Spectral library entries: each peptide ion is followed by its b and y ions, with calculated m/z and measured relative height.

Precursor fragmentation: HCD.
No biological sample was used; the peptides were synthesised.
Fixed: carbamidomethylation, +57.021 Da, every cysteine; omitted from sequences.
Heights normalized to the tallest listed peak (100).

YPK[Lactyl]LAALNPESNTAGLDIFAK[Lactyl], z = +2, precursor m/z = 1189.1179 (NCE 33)
261.123	18	b2
461.239	100	b3
574.324	36	b4
645.361	26	b5
669.333	12	y12^2
716.398	27	b6
829.482	15	b7
943.525	23	b8
1434.711	82	y13
1548.754	39	y14
1661.838	10	y15
1732.875	19	y16
1803.912	17	y17

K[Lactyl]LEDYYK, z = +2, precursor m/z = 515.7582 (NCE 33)
147.113	96	y1
310.176	64	y2
314.207	34	b2
359.158	10	y5^2
443.250	16	b3
473.239	40	y3
558.277	28	b4
588.266	31	y4
717.309	100	y5
721.340	7	b5
830.393	80	y6
884.404	5	b6

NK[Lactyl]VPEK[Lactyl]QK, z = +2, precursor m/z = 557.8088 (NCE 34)
147.113	5	y1
275.171	3	y2
315.166	80	b2
351.195	4	y5^2
414.235	21	b3
475.287	14	y3
604.330	5	y4
701.383	100	y5
800.451	38	y6
1000.567	1	y7

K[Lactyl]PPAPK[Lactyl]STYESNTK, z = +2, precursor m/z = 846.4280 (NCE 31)
147.113	7	y1
248.160	6	y2
298.176	28	b2
362.203	3	y3
395.229	24	b3
449.235	10	y4
466.266	33	b4
563.319	2	b5
565.272	2	y9^2
578.278	2	y5
613.799	40	y10^2
649.317	2	y11^2
697.844	18	y12^2
722.851	1	b12^2
741.341	4	y6
746.370	100	y13^2
763.435	1	b6
842.389	2	y7
850.467	1	b7
929.421	6	y8
1114.578	1	b9
1129.537	2	y9
1226.590	45	y10
1297.627	5	y11
1330.652	2	b11
1394.680	47	y12
1491.733	2	y13

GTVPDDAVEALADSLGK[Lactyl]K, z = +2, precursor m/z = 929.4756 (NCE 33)
147.113	18	y1
159.076	9	b2
258.145	12	b3
347.229	15	y2
404.250	25	y3
470.225	20	b5
517.334	13	y4
604.366	38	y5
719.393	28	y6
790.430	46	y7
800.907	17	y15^2
903.515	41	y8
974.552	59	y9
1103.594	100	y10
1202.663	48	y11
1273.700	20	y12
1388.727	15	y13
1503.754	10	y14
1600.807	41	y15

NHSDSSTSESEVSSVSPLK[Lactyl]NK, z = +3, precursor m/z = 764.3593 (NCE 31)
131.081	1	y2^2
147.113	12	y1
252.109	16	b2
261.156	31	y2
336.208	9	y5^2
339.141	4	b3
379.724	6	y6^2
429.258	5	y7^2
454.168	10	b4
461.272	31	y3
473.181	10	b9^2
516.697	12	b10^2
541.200	8	b5
565.824	1	y10^2
581.218	17	b11^2
628.232	8	b6
630.346	3	y11^2
630.752	16	b12^2
671.409	71	y5
674.268	6	b13^2
717.784	2	b14^2
729.280	29	b7
758.441	100	y6
816.312	6	b8
857.509	28	y7
944.541	27	y8
945.354	24	b9
1031.573	50	y9
1032.386	12	b10
1130.642	14	y10
1161.429	39	b11
1259.684	2	y11
1260.497	7	b12
1346.716	1	y12
1347.530	4	b13
1434.562	2	b14
1475.759	1	y13
1533.630	1	b15
1620.662	1	b16

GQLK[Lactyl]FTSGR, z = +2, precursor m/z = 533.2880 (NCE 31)
175.119	51	y1
186.087	96	b2
232.140	7	y2
299.171	18	b3
319.172	21	y3
374.205	3	b6^2
384.206	12	y6^2
420.220	41	y4
440.748	5	y7^2
499.287	6	b4
504.777	1	y8^2
567.289	100	y5
646.356	3	b5
767.405	58	y6
834.436	1	b7
880.489	58	y7

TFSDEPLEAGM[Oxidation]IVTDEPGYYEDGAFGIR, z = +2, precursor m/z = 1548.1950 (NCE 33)
175.119	16	y1
249.123	13	b2
345.224	19	y3
492.293	15	y4
620.352	90	y6
735.378	14	y7
790.362	14	b7
864.421	19	y8
1027.484	20	y9
1247.569	14	y11
1344.622	100	y12
1473.664	46	y13
1588.691	26	y14
1689.739	46	y15
1788.807	18	y16